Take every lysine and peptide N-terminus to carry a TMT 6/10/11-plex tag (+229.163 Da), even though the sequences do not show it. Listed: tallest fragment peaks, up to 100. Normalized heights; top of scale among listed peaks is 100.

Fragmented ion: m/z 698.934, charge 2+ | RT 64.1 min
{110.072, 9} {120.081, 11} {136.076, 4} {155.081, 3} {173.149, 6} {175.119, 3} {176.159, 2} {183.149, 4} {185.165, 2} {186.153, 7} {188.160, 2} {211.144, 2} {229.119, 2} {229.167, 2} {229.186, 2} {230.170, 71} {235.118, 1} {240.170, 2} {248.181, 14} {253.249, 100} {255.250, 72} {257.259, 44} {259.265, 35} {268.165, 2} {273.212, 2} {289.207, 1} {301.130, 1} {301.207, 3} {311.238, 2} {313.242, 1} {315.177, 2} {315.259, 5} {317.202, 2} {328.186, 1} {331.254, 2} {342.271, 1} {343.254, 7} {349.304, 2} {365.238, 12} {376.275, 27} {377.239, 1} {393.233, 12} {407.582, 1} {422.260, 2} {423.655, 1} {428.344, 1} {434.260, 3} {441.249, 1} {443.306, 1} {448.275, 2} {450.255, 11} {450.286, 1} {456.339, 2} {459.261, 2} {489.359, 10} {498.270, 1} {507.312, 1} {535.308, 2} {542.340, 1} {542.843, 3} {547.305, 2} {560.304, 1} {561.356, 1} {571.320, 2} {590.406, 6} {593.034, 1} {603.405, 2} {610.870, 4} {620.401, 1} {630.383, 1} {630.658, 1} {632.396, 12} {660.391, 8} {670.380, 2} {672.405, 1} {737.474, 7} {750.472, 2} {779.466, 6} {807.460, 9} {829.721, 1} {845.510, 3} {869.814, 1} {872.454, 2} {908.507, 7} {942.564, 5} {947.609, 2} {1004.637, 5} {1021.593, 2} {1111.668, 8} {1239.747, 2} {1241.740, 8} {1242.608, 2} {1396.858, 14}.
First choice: YGPIFTIK
How sure: 0.95
Modifications: only the fixed ones | Theoretical neutral mass: 1395.8532 Da | Explained intensity: 37% | Cleavages seen: 7 of 7
Assignments:
  230.170 cleaved tag
  376.275 y1
  1396.858 parent
  365.238 a1
  632.396 a4
  393.233 b1
  450.255 b2
  120.081 imm F
  489.359 y2
  807.460 b5
  660.391 b4
  908.507 b6
  737.474 y4
  590.406 y3
  779.466 a5
  1004.637 y7
  136.076 imm Y
  268.165 internal-GPI
  947.609 y6
  1021.593 b7
  547.305 b3
  422.260 a2
  459.261 internal-PIFT

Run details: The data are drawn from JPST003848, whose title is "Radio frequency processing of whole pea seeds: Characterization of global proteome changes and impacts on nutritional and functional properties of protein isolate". Organism(s): Lathyrus oleraceus subsp. oleraceus. Sample conditions: material: seed protein isolate. The digesting enzyme was trypsin. Tandem mass spectra were obtained on Q Exactive.